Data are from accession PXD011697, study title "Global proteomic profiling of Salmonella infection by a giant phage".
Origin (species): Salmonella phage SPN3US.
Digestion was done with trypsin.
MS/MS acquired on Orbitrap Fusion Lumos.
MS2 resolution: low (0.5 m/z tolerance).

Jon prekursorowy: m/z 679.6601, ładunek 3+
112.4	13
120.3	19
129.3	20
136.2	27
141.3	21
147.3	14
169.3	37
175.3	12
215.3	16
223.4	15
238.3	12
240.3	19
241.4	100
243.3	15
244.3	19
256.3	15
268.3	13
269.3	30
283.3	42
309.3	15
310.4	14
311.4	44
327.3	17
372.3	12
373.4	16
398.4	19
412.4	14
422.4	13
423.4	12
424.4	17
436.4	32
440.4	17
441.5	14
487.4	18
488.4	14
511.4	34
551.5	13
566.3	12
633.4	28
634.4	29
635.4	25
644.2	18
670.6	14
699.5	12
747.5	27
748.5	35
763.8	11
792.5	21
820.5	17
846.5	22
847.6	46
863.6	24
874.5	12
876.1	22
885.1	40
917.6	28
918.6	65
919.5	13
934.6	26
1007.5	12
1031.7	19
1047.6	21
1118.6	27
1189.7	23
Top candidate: (+26)-EIELEDKFENMGAQMVK [0.40] or other [0.60]
Ion assignments: 120.3 = F immonium | 129.3 = y1-H2O | 147.3 = y1 | 241.4 = a2 | 269.3 = b2 | 398.4 = b3 | 487.4 = y4-H2O | 511.4 = b4 | 633.4 = y6 | 699.5 = y12²⁺ | 747.5 = y7-NH3 | 820.5 = y14²⁺ | 885.1 = y15²⁺ | 1007.5 = y9